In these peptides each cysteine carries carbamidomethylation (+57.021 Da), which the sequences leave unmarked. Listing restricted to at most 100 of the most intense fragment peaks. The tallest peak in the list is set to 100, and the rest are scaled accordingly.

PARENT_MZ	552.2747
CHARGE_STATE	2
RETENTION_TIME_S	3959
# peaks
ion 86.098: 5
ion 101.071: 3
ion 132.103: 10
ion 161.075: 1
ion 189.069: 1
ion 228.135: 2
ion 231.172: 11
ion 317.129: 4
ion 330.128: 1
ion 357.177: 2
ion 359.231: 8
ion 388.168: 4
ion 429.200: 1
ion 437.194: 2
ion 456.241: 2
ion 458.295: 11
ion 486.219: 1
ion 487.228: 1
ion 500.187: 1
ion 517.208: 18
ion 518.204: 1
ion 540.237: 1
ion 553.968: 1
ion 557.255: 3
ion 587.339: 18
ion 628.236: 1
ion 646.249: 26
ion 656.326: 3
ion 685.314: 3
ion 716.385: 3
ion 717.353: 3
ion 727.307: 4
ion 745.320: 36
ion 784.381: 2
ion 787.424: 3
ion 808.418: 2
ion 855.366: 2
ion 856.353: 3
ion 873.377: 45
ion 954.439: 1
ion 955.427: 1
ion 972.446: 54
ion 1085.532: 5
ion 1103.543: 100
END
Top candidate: GMQAEEVQVI [0.99]
Mass error: +1.8 ppm; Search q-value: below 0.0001; Neutral mass: 1102.535 Da
Annotated peaks: 86.098 -> immonium L/I; 101.071 -> immonium Q; 132.103 -> y1; 161.075 -> a2; 189.069 -> b2; 228.135 -> internal VQ; 231.172 -> y2; 317.129 -> b3; 330.128 -> internal AEE; 357.177 -> internal EVQ; 359.231 -> y3; 388.168 -> b4; 429.200 -> internal AEEV; 458.295 -> y4; 486.219 -> internal EEVQ; 500.187 -> b5-NH3; 517.208 -> b5; 587.339 -> y5; 628.236 -> b6-H2O; 646.249 -> b6; 716.385 -> y6; 727.307 -> b7-H2O; 745.320 -> b7; 787.424 -> y7; 855.366 -> b8-H2O; 856.353 -> b8-NH3; 873.377 -> b8; 954.439 -> b9-H2O; 955.427 -> b9-NH3; 972.446 -> b9; 1103.543 -> precursor

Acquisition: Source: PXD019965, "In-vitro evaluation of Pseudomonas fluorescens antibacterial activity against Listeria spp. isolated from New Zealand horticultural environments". Sampled organism(s): Pseudomonas fluorescens. Sample conditions: material: cells; medium: BHI broth; time: 24 h growth; extract: whole-cell lysate, tryptic digest. The proteins had been digested by trypsin. Acquired on TripleTOF 6600.